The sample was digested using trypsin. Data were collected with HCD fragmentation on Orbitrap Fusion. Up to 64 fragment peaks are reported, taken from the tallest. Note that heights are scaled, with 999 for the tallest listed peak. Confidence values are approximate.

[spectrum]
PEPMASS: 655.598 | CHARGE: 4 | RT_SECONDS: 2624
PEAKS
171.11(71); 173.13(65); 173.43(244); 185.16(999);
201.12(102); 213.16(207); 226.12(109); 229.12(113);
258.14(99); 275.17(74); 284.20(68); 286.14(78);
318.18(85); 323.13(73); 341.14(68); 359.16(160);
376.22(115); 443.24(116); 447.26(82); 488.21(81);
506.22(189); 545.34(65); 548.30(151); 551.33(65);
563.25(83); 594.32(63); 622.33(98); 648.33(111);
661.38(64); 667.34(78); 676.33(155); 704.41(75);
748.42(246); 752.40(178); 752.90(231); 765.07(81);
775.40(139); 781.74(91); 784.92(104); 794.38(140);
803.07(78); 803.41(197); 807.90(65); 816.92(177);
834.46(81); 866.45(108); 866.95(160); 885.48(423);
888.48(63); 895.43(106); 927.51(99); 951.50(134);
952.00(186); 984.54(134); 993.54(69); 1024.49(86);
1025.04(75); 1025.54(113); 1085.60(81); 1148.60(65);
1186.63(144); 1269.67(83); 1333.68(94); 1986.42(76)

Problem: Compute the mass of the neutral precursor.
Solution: That works out to 2618.363 Da: (m/z − 1.00728) × 4.

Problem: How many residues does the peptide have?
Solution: Peptide length = 24 residues.

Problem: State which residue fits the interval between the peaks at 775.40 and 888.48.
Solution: Gap: 113.08 | Match: leucine or isoleucine (L/I) | Residue mass: 113.08

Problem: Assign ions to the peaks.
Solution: y2 +QK (275.17) | y3 +T (376.22) | y4 +A (447.26) | y5 +T (548.30) | y6 +I (661.38) | y7 +S (748.42) | y8 +H (885.48) | y8(2+) (443.24) | y9 +V (984.54) | y10 +T (1085.60) | y11 +T (1186.63) | y12 +M(ox) (1333.68) | y12(2+) (667.34) | y14(2+) +GL (752.40) | y15(2+) +E (816.92) | y16(2+) +V (866.45) | y18(2+) +GI (951.50) | y19(2+) +F (1025.04) | y22(3+) +N(deam)DK (803.07) | b2 +VI (213.16) | b7 (775.40) | b8 +I (888.48) | y2-17 (258.14) | y15-64(2+) (784.92) | y15-18(2+) (807.90) | y16-64(2+) (834.46) | b12-17 (1269.67) | a2 (185.16) | int(GI) (171.11) | int(TV-28) (173.13) | int(TV) (201.12) | int(IN(deam)) (229.12) | int(VEG) (286.14) | int(FGI) (318.18) | int(N(deam)DK) (359.16) | int(N(deam)DKF) (506.22) | y14(2+) M+1 (752.90) | y22(3+) M+1 (803.41) | y16(2+) M+1 (866.95) | y18(2+) M+1 (952.00) | y19(2+) M+1 (1025.54)

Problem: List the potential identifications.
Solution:
1. VIN(deam)DKFGIVEGLM(ox)TTVHSITATQK (prob. 95%)

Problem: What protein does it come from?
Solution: Glyceraldehyde-3-phosphate dehydrogenase (A3FMH0, Beta vulgaris), residues 165 to 188.